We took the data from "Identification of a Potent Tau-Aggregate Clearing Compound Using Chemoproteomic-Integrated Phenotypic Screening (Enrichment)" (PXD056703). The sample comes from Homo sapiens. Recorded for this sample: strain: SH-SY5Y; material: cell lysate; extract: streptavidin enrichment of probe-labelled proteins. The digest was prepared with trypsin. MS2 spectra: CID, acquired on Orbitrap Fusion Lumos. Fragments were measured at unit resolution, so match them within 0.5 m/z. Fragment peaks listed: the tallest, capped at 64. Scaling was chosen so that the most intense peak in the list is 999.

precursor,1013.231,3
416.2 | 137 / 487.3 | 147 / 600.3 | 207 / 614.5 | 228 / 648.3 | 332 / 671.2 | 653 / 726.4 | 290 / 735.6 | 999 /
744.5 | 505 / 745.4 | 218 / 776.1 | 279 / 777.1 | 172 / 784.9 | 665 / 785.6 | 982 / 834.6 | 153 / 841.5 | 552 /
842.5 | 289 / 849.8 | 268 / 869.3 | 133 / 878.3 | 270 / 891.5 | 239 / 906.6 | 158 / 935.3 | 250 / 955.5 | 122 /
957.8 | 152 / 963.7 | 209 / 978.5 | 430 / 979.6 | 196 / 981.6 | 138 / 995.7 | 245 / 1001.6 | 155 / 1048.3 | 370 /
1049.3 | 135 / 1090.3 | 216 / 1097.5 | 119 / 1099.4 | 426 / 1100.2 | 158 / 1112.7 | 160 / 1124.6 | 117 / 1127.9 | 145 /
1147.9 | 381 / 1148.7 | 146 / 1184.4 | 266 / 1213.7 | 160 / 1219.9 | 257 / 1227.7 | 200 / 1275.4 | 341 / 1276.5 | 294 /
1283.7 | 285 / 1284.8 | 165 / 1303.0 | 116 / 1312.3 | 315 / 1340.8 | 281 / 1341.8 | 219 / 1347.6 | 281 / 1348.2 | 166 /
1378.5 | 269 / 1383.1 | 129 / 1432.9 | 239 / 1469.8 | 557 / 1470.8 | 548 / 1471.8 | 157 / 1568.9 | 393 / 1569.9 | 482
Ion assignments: 416.2 is y4+, 487.3 is y5+ +A, 600.3 is y6+ +L, 1112.7 is y12+, 1283.7 is y14+ +GN, 1568.9 is y17+ +PTS, 784.9 is y17++, 849.8 is y18++ +E, 1147.9 is y24++, 744.5 is b5+, 1227.7 is b10+, 614.5 is b10++, 1340.8 is b11+ +I, 1469.8 is b12+ +E, 735.6 is b12++, 834.6 is b14++ +PT, 878.3 is b15++ +S, 906.6 is b16++ +G, 963.7 is b17++ +N, 1127.9 is b21++, 1184.4 is b22++ +L, 1219.9 is b23++ +A, 1347.6 is b26++ +LAA, 726.4 is b5-H2O+, 1097.5 is b9-NH3+, 671.2 is b11++ or y7+, 841.5 is y9+ or b6+, 1090.3 is b20-H2O++ or y23-H2O++, 1099.4 is y23++ or b20++, 1383.1 is y26++ or b27++, 745.4 is b5+ isotope, 1284.8 is y14+ isotope, 1341.8 is b11+ isotope, 1470.8 is b12+ isotope
Top candidate: DGTLK(+229.16)PGDTIIEPTSGNTGIGLALAAAVR
Confidence: 99%
Mods: a TMT 6/10/11-plex tag on K5
Calculated monoisotopic mass: 3036.6658 Da
Share of listed intensity explained: 59%
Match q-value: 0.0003
Protein match: Cystathionine beta-synthase (CBS, P35520)
Residues: 133-161
Precursor neutral mass: 3036.671 Da
Stretches of unproven order: D1-K5, P6-I10, P13-T14, T18-G21, A27-R29